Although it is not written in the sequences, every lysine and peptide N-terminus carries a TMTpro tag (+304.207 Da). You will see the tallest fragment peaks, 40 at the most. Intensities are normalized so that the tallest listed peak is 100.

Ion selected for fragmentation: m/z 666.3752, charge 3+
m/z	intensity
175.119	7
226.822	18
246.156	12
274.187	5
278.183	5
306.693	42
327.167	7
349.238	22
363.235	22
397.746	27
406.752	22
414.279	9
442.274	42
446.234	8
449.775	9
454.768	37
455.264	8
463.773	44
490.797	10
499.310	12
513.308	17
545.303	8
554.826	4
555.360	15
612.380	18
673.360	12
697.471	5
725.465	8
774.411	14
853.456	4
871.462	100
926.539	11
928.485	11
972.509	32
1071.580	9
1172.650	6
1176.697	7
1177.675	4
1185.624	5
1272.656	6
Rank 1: HIGLSNVTPTQVAEAR (99%)
Modifications: only the fixed ones
Chemical formula: C80[13C]7H146N24[15N]2O27
Calculated monoisotopic mass: 1996.1026 Da
Error: +0.6 ppm
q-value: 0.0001
Residues the ladder does not order: A13-E14
Fragment annotation:
175.119 y1
246.156 y2
278.183 b2(2+)
306.693 b3(2+)
327.167 int. PTQ
363.235 b4(2+)
397.746 b5-18(2+)
406.752 b5(2+)
414.279 a1
442.274 b1
446.234 y4
454.768 b6-18(2+)
455.264 b6-17(2+)
463.773 b6(2+)
513.308 b7(2+)
545.303 y5
554.826 b8-18(2+)
555.360 b2
612.380 b3
673.360 y6
697.471 a4
725.465 b4
774.411 y7
853.456 y8-18
871.462 y8
926.539 b6
972.509 y9
1071.580 y10
1185.624 y11
1272.656 y12

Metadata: Cleavage enzyme: trypsin. Mass spectrometer: Orbitrap Fusion Lumos.